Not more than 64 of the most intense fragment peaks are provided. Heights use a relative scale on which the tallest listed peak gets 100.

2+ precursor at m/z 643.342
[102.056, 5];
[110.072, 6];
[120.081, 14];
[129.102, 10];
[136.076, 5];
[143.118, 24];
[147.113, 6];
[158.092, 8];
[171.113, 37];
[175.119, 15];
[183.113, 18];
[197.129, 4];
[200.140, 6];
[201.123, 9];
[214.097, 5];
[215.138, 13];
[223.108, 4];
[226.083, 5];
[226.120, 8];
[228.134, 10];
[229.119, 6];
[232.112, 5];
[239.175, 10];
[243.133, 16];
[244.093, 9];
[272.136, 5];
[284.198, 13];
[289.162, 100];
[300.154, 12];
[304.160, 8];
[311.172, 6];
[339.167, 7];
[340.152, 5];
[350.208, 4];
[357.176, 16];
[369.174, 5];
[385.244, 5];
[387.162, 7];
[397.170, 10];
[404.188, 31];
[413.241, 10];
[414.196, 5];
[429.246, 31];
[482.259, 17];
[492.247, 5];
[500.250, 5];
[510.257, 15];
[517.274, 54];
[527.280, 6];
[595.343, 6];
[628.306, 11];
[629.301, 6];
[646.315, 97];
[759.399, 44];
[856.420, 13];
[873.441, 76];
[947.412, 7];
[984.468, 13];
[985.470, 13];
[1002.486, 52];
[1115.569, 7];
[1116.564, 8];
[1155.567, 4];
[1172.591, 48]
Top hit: IGLENLEIDGGR
How sure: almost certain, 99%
Other candidates: none
Bonds covered: 10 of 11
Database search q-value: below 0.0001
Protein: Acriflavine resistance protein (HCBAA847_0630, A0AAI8QGE3)
Position in protein: 203-214
Taxon: Helicobacter cinaedi
Measured neutral mass: 1284.669 Da
Peaks accounted for:
102.056  imm E
143.118  a2
158.092  y1-17
171.113  b2
175.119  y1
200.140  int. NL-28
201.123  int. ID-28
215.138  int. LE-28
226.083  int. EN-18
228.134  int. NL
229.119  int. ID
243.133  int. LE
244.093  int. EN
272.136  y3-17
284.198  b3
289.162  y3
300.154  int. GLE
339.167  int. LEN-18
357.176  int. LEN
385.244  a4
387.162  y4-17
404.188  y4
413.241  b4
414.196  int. GLEN
500.250  y5-17
510.257  b5-17
517.274  y5
527.280  b5
628.306  y6-18
646.315  y6
759.399  y7
856.420  y8-17
873.441  y8
984.468  y9-18
985.470  y9-18+i
1002.486  y9
1115.569  y10
1116.564  y10+i
1155.567  y11-17
1172.591  y11

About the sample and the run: The sample is from Helicobacter cinaedi CCUG 18818 = ATCC BAA-847. enzyme=trypsin. What were the spectra measured on? Q Exactive HF.